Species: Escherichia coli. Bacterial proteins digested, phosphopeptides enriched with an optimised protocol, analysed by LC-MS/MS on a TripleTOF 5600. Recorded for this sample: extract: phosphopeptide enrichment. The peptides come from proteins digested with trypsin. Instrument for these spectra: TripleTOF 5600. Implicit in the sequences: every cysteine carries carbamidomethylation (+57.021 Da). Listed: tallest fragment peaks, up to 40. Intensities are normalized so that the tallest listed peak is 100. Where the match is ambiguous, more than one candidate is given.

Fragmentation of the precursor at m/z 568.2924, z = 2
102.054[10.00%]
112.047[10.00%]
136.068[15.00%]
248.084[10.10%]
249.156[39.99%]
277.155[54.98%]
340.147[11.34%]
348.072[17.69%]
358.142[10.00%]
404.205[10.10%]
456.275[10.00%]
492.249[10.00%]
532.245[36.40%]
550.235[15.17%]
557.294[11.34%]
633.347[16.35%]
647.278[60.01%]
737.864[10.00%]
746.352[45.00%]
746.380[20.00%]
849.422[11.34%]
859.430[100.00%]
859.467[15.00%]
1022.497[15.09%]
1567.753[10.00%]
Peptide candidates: {"IYLVDQNDR": "99%"}
Mods: none; Chemical formula: C49H78N14O17; Mass error: +2.9 ppm; Explained intensity: 54%; Bond coverage: 5 of 8; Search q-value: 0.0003; Species: Escherichia coli; Stretches of unproven order: Q6-R9
Ions assigned: 532.245 y4; 647.278 y5; 746.352 y6; 859.430 y7; 1022.497 y8; 277.155 b2